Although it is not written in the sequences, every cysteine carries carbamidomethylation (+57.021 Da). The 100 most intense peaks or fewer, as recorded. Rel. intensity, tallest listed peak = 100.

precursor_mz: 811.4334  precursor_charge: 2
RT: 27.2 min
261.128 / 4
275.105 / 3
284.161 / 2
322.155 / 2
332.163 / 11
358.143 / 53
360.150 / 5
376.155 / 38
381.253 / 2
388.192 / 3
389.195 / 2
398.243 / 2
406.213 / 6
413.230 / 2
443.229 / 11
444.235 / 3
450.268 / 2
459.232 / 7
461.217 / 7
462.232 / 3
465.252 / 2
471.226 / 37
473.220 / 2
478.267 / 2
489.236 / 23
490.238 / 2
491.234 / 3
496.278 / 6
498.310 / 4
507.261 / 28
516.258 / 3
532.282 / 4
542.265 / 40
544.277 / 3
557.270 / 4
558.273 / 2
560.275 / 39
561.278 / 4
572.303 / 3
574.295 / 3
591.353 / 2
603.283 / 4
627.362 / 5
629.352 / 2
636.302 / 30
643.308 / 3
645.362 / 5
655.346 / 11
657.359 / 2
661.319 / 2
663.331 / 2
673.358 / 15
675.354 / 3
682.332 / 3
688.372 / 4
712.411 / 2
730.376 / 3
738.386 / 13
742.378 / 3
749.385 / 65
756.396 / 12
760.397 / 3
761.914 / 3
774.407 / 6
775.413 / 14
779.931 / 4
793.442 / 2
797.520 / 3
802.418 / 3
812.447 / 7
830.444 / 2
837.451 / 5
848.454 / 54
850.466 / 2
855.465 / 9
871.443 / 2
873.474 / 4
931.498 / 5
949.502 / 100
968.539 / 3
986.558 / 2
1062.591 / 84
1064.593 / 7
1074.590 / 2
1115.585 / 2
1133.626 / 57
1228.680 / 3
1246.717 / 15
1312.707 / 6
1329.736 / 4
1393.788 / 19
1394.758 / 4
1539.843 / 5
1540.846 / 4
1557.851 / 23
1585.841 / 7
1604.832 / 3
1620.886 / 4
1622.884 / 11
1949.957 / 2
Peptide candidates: {"EVM[Oxidation]LALTVLETCVK": "99%"}
Mass error: +3.4 ppm
Explained intensity: 74%
Order not fixed by the main ion series: E1-M3, C12-K14
Ion assignments:
* 406.213 = y3
* 507.261 = y4
* 636.302 = y5
* 749.385 = y6
* 848.454 = y7
* 949.502 = y8
* 1062.591 = y9
* 1133.626 = y10
* 1246.717 = y11
* 376.155 = b3
* 489.236 = b4
* 560.275 = b5
* 673.358 = b6
* 774.407 = b7
* 873.474 = b8
* 986.558 = b9
* 830.444 = y7-H2O
* 931.498 = y8-H2O
* 1329.736 = y12-CH4SO
* 688.372 = y12-H2O^2
* 358.143 = b3-H2O
* 471.226 = b4-H2O
* 496.278 = b5-CH4SO
* 542.265 = b5-H2O
* 655.346 = b6-H2O
* 756.396 = b7-H2O
* 855.465 = b8-H2O
* 968.539 = b9-H2O
* 532.282 = a5
* 645.362 = a6
* 802.418 = parent-H2O^2
* 261.128 = internal M[Oxidation]L
* 332.163 = internal M[Oxidation]LA
* 490.238 = b4 13C
* 561.278 = b5 13C

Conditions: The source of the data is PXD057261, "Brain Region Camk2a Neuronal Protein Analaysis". In terms of species, the sample is from Mus musculus. Camk2a+ excitatory neurons in mice were labelled in vivo with a cell-type-specific BONCAT tool (mutant PheRS expressed under Camk2a-Cre), brain regions were dissected, and labelled nascent proteins were enriched and analysed by LC-MS. These runs compare cortex from a BONCAT transgenic mouse with a wild-type background control to identify labelled neuronal proteins. Recorded for this sample: extract: BONCAT-labelled protein enrichment (DBCO beads). Enzyme: trypsin. MS instrument: timsTOF Pro.